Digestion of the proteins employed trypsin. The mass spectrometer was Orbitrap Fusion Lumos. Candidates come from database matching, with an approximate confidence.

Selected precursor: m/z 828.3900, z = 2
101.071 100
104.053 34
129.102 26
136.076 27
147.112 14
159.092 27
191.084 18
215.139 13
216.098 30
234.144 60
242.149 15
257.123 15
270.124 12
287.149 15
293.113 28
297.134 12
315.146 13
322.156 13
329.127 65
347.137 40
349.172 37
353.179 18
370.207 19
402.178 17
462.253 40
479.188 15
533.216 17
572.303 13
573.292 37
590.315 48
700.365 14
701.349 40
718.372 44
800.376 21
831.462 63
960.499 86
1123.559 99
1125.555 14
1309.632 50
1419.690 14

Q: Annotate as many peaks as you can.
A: y1 +K = 147.112, y2 +S = 234.144, y3 +D = 349.172, y4 +L = 462.253, y5 +Q = 590.315, y6 +Q = 718.372, y7 +L = 831.462, y8 +E = 960.499, y9 +Y = 1123.559, y10 +W = 1309.632, b3 +MSQ = 347.137, b4 +W = 533.216, y1-H2O = 129.102, y5-H2O = 572.303, y5-NH3 = 573.292, y6-H2O = 700.365, y6-NH3 = 701.349, y11-H2O = 1419.690, b3-H2O = 329.127, a2 = 191.084, internal SQ = 216.098, internal LQ = 242.149, internal QQ = 257.123, internal QW-CO = 287.149, internal YE = 293.113, internal QW = 315.146, internal LQQ = 370.207, internal SQW = 402.178, internal WYE = 479.188, Imm-Q = 101.071, Imm-M = 104.053, Imm-Y = 136.076, Imm-W = 159.092

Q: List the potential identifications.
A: MSQWYELQQLDSK
ID confidence: 0.99